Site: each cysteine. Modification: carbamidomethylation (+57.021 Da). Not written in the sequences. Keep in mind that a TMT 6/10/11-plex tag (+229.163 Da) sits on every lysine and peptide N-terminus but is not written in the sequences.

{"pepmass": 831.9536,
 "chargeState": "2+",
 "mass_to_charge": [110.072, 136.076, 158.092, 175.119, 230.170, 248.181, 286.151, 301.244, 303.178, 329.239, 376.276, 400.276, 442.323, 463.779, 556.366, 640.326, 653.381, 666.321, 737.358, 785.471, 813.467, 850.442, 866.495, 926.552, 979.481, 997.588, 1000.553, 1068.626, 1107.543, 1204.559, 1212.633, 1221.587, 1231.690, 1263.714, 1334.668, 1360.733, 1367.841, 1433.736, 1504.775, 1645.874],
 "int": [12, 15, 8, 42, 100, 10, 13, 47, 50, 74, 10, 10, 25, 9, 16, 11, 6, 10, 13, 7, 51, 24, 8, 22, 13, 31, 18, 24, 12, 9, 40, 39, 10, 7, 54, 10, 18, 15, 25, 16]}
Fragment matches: y1 = 175.119; y2 = 303.178; y5 = 666.321; y6 = 737.358; y7 = 850.442; y8 = 979.481; y9 = 1107.543; y10 = 1221.587; y11 = 1334.668; b1 = 329.239; b2 = 442.323; b3 = 556.366; b5 = 813.467; b6 = 926.552; b7 = 997.588; b8 = 1068.626; b9 = 1231.690; b10 = 1360.733; y1-NH3 = 158.092; y2-NH3 = 286.151; y10-NH3 = 1204.559; a1 = 301.244; a5 = 785.471; Imm-Y = 136.076; cleaved tag = 230.170
Possible sequences: {"VINQELAAYEQR": "99%"}
Modifications: only the fixed ones
Calculated mass: 1661.8940 Da
Matched intensity: 77%
Cleavages seen: 11 of 11
From protein: GTPase Obg (obg, Q99TK9)
Measured neutral mass: 1661.893 Da
Residues the ladder does not order: none

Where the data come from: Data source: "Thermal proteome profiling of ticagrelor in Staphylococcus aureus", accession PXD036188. The sample was taken from Staphylococcus aureus. Experimental condition: tmt mix: ticagrelor doses and temperatures (2D thermal proteome profiling). Protease for the digest: trypsin. The spectra were recorded on Q Exactive.